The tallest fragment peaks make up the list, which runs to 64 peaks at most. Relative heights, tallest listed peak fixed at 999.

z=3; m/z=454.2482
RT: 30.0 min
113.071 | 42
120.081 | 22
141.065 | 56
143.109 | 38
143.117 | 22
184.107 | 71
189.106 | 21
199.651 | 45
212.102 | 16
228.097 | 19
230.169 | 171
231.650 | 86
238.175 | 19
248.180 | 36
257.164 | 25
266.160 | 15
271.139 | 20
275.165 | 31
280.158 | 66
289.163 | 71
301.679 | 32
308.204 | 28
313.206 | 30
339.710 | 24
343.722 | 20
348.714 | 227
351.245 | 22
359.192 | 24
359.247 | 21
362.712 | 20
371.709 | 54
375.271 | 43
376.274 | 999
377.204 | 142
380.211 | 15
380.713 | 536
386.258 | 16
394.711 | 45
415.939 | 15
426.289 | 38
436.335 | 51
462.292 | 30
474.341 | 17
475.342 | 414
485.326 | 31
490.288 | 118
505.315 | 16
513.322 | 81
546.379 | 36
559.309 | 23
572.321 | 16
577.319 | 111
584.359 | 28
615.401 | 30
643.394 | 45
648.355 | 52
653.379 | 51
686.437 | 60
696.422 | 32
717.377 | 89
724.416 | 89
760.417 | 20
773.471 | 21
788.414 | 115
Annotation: 230.169 = intact tag, 238.175 = y2^2, 308.204 = y4-98^2, 343.722 = y5-98^2, 359.247 = y1-17, 376.274 = y1, 377.204 = b1, 426.289 = b2-64, 462.292 = a2, 475.342 = y2, 490.288 = b2, 513.322 = b3-64, 546.379 = y3, 559.309 = b3-18, 577.319 = b3, 584.359 = b4-64, 615.401 = y4-98, 648.355 = b4, 686.437 = y5-98, 717.377 = b5-98, 773.471 = y6-98, 788.414 = b6-98
Putative peptide: [TMT6plex]-M[Oxidation]ISAS[Phospho]AVK[TMT6plex]
Probability: 99%
Lower-ranked matches: nothing close
Modified residues: a TMT 6/10/11-plex tag on the N-terminus, oxidation on M1, phosphorylation on S5 and a TMT 6/10/11-plex tag on K8
Molecular formula: C50[13C]8H104N11[15N]2O19PS
Precursor error: -0.8 ppm
Observed mass: 1359.723 Da
Residues whose order the peaks leave open: none

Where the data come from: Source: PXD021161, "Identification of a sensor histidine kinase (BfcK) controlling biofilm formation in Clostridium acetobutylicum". Sample species: Clostridium acetobutylicum. Sample details: medium: P2 fermentation medium. Cleavage enzyme: trypsin. Instrument and fragmentation method: Q Exactive, HCD.